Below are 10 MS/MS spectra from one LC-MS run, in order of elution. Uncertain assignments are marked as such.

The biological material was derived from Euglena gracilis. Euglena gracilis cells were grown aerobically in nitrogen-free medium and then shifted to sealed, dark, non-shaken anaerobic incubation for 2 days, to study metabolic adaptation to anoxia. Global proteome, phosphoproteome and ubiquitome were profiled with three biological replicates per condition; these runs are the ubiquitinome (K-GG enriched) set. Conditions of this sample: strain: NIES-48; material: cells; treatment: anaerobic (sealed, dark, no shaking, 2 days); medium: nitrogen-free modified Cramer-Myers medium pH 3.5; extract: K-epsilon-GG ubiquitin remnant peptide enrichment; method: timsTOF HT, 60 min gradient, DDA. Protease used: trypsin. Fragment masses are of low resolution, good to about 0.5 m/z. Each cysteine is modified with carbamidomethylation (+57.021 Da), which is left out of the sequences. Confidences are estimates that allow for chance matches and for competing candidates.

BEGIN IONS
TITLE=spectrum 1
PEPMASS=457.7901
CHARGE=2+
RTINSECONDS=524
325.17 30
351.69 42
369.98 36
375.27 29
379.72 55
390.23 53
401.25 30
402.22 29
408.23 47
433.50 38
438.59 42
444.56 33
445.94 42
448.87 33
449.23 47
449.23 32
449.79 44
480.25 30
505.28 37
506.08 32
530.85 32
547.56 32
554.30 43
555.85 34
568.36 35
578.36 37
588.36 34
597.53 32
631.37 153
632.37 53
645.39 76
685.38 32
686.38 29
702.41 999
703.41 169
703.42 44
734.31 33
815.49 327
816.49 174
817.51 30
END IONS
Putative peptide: VLAK(gg)TLR
Chance of being right: 45%
Other contenders: none in contention
Identified fragments:
y4: 631.37
y5: 702.41
y6: 815.49
y5-NH3: 685.38
y4 iso1: 632.37
y5 iso1: 703.41
y6 iso1: 816.49

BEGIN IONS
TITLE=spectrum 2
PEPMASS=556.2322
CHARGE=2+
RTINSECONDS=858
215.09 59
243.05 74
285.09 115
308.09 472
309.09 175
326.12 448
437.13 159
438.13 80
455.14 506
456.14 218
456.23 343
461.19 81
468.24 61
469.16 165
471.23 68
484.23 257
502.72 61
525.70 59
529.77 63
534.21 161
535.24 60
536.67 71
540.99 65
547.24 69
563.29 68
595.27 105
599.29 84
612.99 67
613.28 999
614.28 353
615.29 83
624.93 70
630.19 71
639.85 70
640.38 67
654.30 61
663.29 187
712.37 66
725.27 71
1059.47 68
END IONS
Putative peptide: unidentified

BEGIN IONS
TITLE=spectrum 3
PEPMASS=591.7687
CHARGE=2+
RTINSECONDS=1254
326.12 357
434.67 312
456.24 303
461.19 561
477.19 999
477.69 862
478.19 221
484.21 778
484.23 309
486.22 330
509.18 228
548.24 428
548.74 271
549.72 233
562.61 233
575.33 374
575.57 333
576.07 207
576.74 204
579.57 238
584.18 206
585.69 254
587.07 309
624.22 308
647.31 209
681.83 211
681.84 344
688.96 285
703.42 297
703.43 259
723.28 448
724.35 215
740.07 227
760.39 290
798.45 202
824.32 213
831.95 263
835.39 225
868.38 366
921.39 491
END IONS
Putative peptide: no reliable match

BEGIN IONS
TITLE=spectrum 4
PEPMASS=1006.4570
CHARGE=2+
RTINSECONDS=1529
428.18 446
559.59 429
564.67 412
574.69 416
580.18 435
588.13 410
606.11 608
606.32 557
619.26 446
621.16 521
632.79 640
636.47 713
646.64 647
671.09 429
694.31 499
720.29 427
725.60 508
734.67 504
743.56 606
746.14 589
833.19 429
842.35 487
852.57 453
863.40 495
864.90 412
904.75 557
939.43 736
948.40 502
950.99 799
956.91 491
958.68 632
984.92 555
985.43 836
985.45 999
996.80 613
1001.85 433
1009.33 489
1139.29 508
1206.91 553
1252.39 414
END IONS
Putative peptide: no confident match

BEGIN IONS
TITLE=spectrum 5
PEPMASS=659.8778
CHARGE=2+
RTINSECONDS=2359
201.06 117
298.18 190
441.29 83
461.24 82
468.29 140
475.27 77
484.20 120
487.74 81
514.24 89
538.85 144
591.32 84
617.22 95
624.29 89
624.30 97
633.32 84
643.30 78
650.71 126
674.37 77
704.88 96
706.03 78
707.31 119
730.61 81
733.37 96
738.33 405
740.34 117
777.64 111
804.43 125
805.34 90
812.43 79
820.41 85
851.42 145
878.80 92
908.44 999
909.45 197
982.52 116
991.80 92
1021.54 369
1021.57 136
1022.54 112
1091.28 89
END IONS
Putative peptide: SPILGYWK(gg)IK
Chance of being right: 25%
Other contenders: SPILGYWKIK(gg) (confidence 15%)
Too few site-determining ions to place the modification firmly.
Identified fragments, assuming the first:
y5: 851.42
y6: 908.44
y7: 1021.54
b3: 298.18
b5: 468.29
precursor-H2O++: 650.71
y6 iso1: 909.45

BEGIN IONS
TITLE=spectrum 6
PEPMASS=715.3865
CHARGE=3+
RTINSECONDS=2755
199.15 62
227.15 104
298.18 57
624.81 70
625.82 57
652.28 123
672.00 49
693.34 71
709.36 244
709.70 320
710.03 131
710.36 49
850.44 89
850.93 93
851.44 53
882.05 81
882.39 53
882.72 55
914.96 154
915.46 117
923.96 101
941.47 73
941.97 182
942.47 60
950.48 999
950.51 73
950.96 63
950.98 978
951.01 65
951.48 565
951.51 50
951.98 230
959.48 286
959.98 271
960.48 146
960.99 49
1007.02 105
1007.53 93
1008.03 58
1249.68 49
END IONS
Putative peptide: unidentified

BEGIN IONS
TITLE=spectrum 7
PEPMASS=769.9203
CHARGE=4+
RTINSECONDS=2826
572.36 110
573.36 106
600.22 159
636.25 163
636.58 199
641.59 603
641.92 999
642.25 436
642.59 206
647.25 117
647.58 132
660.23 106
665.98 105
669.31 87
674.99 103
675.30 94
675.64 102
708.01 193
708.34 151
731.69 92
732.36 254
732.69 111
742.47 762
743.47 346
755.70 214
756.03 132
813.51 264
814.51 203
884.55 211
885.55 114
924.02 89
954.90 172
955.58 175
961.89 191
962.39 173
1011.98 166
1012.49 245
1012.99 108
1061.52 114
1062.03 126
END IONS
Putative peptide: not identified

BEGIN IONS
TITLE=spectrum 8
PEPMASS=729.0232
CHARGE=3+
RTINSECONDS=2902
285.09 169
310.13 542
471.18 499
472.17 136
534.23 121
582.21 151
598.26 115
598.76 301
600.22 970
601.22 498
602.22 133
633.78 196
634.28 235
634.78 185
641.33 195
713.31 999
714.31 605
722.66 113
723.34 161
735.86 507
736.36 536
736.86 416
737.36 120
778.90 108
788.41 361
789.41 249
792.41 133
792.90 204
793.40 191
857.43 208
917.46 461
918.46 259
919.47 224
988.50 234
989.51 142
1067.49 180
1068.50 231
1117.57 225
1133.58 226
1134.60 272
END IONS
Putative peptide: no confident match

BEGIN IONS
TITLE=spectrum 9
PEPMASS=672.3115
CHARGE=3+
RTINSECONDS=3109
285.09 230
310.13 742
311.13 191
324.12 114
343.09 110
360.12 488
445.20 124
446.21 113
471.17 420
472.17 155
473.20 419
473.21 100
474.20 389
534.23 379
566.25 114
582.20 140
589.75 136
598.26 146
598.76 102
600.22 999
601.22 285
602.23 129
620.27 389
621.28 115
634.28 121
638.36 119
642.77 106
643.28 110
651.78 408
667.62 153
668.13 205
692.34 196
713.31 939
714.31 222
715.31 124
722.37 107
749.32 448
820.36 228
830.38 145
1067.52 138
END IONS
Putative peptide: unknown

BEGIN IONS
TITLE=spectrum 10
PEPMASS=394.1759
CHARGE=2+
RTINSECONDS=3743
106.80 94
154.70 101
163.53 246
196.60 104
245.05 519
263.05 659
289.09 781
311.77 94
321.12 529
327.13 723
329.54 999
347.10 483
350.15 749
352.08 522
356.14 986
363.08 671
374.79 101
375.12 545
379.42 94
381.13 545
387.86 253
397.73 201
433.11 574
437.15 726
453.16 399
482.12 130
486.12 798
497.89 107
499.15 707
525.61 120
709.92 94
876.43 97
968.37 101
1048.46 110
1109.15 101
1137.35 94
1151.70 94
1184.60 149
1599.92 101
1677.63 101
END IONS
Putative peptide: unassigned